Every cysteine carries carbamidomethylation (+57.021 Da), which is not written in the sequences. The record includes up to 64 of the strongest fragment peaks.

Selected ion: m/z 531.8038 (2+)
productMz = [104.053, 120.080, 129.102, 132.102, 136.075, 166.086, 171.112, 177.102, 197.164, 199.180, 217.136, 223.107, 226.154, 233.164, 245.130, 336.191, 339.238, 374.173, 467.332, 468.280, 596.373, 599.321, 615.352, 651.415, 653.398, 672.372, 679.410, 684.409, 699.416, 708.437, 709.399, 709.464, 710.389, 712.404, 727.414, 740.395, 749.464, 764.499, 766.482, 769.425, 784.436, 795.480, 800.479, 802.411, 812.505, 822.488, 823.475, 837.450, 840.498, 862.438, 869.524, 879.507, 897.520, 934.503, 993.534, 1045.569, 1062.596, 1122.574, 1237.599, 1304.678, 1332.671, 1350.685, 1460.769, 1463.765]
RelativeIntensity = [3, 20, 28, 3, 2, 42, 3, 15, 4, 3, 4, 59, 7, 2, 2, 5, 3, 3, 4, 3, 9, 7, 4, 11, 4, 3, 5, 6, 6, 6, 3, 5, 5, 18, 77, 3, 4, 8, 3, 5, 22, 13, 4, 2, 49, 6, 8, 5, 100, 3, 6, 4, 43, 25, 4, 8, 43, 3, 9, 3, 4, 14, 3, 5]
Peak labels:
y1 +F: 166.086
y2 +G: 223.107
y3 +I: 336.191
y7: 837.450
y8 +P: 934.503
b2 +KP: 226.154
b4 +KL: 467.332
b5 +E: 596.373
b6 +M: 727.414
b7 +I: 840.498
b8 +G: 897.520
b6-H2O: 709.399
b6-NH3: 710.389
b7-H2O: 822.488
b7-NH3: 823.475
b8-H2O: 879.507
a6: 699.416
a7: 812.505
a8: 869.524
precursor: 1062.596
internal IG: 171.112
internal MI-CO: 217.136
internal MI: 245.130
internal PKL: 339.238
internal LEM: 374.173
internal PKLE: 468.280
internal PKLEM: 599.321
internal PKLEMI: 712.404
imm. M: 104.053
imm. F: 120.080
Call: KPKLEMIGF
Est. probability: 99%
Calculated mass: 1061.5943 Da
Cleavages seen: 7 of 8
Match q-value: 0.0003
Neutral mass: 1061.593 Da
Stretches of unproven order: K3-L4

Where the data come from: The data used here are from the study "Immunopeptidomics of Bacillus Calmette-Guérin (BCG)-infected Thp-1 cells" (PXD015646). Sample details: organism: Homo sapiens infected with Mycobacterium bovis BCG; strain: THP-1; material: macrophage-like cells (PMA-differentiated); treatment: infection with BCG-GFP; extract: HLA class I-bound peptides (W6/32 immunoprecipitation); fraction: pooled odd HPLC fractions. Take into account that no protease digestion was applied to these peptides. The instrument in this experiment was Orbitrap Fusion Lumos.